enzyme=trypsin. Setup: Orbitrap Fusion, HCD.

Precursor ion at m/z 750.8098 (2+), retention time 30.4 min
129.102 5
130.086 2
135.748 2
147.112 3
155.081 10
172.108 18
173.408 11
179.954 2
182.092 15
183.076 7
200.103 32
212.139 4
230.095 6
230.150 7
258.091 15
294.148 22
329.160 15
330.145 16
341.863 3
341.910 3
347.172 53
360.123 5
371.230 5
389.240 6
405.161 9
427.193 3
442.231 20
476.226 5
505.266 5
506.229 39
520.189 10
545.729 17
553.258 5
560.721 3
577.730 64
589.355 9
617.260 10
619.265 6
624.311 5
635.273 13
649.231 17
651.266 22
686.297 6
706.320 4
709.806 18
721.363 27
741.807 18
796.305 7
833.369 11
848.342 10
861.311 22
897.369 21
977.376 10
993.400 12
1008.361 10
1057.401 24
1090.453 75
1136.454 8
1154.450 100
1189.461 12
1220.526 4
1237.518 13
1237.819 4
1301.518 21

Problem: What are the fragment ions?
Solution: [(147.112, "y1 +K"), (294.148, "y2 +M[+15.9949]"), (506.229, "y4 +PD"), (635.273, "y5 +E"), (897.369, "y7 +FD"), (1057.401, "y8 +C[+57.0215]"), (1154.450, "y9 +P"), (577.730, "y9(2+)"), (1301.518, "y10 +F"), (651.266, "y10(2+)"), (200.103, "b2 +QA"), (347.172, "b3 +F"), (129.102, "y1-H2O"), (130.086, "y1-NH3"), (230.150, "y2-CH4SO"), (442.231, "y4-CH4SO"), (617.260, "y5-H2O"), (686.297, "y6-CH4SO"), (833.369, "y7-CH4SO"), (993.400, "y8-CH4SO"), (1090.453, "y9-CH4SO"), (1136.454, "y9-H2O"), (545.729, "y9-CH4SO(2+)"), (1237.518, "y10-CH4SO"), (619.265, "y10-CH4SO(2+)"), (182.092, "b2-H2O"), (183.076, "b2-NH3"), (329.160, "b3-H2O"), (330.145, "b3-NH3"), (427.193, "b4-NH3"), (848.342, "b7-H2O"), (977.376, "b8-H2O"), (1189.461, "b10-H2O"), (172.108, "a2"), (741.807, "parent-H2O(2+)"), (230.095, "int PC[+57.0215]-CO"), (258.091, "int PC[+57.0215]"), (360.123, "int PDM[+15.9949]"), (405.161, "int FPC[+57.0215]"), (520.189, "int PC[+57.0215]FD"), (649.231, "int PC[+57.0215]FDE")]

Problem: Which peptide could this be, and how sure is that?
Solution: QAFPC[+57.0215]FDEPDM[+15.9949]K
How sure: confident
Not ruled out: nothing close

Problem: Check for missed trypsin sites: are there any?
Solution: None were missed.